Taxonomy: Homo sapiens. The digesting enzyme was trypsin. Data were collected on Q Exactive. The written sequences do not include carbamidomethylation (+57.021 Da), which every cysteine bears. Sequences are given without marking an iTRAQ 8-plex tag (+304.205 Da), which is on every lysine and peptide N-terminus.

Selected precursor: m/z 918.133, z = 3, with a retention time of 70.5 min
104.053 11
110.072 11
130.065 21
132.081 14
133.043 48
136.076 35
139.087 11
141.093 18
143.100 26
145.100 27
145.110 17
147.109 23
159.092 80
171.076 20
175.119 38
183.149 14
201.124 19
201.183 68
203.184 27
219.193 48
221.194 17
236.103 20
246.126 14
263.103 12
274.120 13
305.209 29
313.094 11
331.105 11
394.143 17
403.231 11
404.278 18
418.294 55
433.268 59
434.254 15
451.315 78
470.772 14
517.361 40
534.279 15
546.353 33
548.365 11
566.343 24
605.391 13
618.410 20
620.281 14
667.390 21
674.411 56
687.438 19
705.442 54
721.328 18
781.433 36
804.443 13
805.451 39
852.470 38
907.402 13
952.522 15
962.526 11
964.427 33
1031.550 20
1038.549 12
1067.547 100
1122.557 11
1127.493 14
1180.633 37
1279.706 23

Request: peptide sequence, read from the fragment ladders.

The precursor is at m/z 918.133, its charge is 3+, and its neutral mass is 2751.377 Da.

In the y series, reading runs from the C-terminus and begins at water plus a proton (19.018):
y1 451.315: +432.297 = K(+304.21)
y2 566.343: +115.028 = D
y3 667.390: +101.047 = T
y4 781.433: +114.043 = N
y5 852.470: +71.037 = A
y6 1038.549: +186.079 = W
Between the last y ion and the whole peptide (MH+): 1713.84 = residues left unassigned

Reading the b ions from the N-terminus, with a proton (1.007) as the start:
b1 433.268: +432.261 = Q with the terminal +304.21
b2 546.353: +113.085 = L/I
b3 674.411: +128.058 = Q
b4 805.451: +131.040 = M
b5 952.522: +147.071 = F
b6 1067.547: +115.025 = D
b7 1180.633: +113.086 = L/I
b8 1279.706: +99.073 = V

Between the cleavages of b 1279.706 and y 1038.549, by the precursor mass: 435.14 = residues left unassigned

The steps fix QLQMFDLV<gap 435.14>WANTDK, where a mass stands for residues that they leave open. L is written for L/I.

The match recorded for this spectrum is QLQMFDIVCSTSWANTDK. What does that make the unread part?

C(+57.02)STS accounts for the 435.14 gap (calc. 435.142).
Whole peptide: calculated 2751.382 Da, measured 2751.377.

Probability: 0.99
What each peak is: M immonium 104.053, C(cam) immonium 133.043, W immonium 159.092, cleaved tag 305.209, int MFD 394.143, b1 433.268, y1 451.315, b2 546.353, y2 566.343, y3 667.390, b3 674.411, y4 781.433, b4 805.451, y5 852.470, b5 952.522, y6 1038.549, b6 1067.547, b7 1180.633, b8 1279.706